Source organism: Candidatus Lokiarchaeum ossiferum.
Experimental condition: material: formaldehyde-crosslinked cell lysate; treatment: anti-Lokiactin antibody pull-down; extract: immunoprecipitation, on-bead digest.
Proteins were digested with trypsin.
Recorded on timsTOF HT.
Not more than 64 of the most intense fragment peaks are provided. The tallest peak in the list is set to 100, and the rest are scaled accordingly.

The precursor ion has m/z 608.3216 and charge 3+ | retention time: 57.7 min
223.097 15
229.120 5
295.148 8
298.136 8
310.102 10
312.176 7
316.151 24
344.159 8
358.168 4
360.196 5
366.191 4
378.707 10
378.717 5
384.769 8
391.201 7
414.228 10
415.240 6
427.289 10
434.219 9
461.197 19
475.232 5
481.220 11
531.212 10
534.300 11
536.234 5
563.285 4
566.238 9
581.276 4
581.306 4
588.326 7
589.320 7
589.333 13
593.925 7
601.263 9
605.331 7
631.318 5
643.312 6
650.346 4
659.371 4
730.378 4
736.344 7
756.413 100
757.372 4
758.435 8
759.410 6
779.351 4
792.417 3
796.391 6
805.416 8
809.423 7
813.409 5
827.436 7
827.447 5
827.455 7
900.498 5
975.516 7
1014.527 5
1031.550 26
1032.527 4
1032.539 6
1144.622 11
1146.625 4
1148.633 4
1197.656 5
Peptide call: SIDISYLGFAPALYHR
Confidence in the match: 99%
Mods: none | Backbone bonds with an ion: 9 of 15 | Protein: ABC transporter substrate-binding protein (NEF87_003909, A0ABY6HYV7) | Position in protein: 88-103 | Measured neutral mass: 1821.943 Da | Residues whose order the peaks leave open: S1-D3, I4-Y6, G8-F9, H15-R16
Annotated peaks: 229.120 internal ID | 295.148 y2-NH3 | 298.136 b3-H2O | 312.176 y2 | 316.151 b3 | 378.707 y6^2 | 414.228 y7^2 | 475.232 y3 | 588.326 y4 | 659.371 y5 | 756.413 y6 | 792.417 b7 | 827.455 y7 | 1014.527 y9-NH3 | 1031.550 y9 | 1144.622 y10